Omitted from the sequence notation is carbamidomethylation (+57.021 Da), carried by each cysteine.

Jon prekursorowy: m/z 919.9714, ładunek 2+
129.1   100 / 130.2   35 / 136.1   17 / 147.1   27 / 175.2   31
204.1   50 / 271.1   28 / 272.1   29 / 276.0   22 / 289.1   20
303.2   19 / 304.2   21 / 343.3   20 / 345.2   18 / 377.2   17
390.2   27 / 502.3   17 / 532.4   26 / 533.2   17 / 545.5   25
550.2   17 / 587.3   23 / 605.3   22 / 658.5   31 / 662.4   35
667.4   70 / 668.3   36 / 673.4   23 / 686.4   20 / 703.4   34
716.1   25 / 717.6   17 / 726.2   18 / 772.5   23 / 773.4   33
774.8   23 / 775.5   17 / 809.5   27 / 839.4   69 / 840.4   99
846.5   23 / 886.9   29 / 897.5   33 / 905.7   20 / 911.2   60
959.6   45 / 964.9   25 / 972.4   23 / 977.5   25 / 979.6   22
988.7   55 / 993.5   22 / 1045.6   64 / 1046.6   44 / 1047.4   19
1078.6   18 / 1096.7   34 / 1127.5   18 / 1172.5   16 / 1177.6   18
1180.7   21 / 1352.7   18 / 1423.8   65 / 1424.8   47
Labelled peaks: 129.1 b2, 147.1 y1, 204.1 y2, 303.2 y3, 345.2 b4, 390.2 y4, 587.3 y7-18, 605.3 y7, 662.4 y8, 775.5 y9, 846.5 y10, 911.2 p-18(2+), 959.6 y11, 993.5 b10, 1096.7 y12, 1177.6 b12
Suggested sequence: AGTDGNQVHLALGSGASVGK
Conf.: 99%
Next best: nothing close
Modified residues: none
Chemical formula: C76H127N25O28
Cleavages seen: 12 of 19
From protein: Beta sliding clamp (dnaN, A0QND6)
Position in protein: 215-234
Measured neutral mass: 1837.928 Da
Order not shown by the fragments: A1-G2, T3-D4, G5-V8, S14-A16

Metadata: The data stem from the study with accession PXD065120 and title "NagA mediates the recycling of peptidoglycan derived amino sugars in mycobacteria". Sample source (organism): Mycolicibacterium smegmatis. Sample details: material: whole cells; medium: Middlebrook 7H9; time: mid-exponential phase (OD600 0.8); genotype: wild type. Digest: trypsin. Spectrometer: Orbitrap Fusion. Fragments were measured at unit resolution, so match them within 0.5 m/z.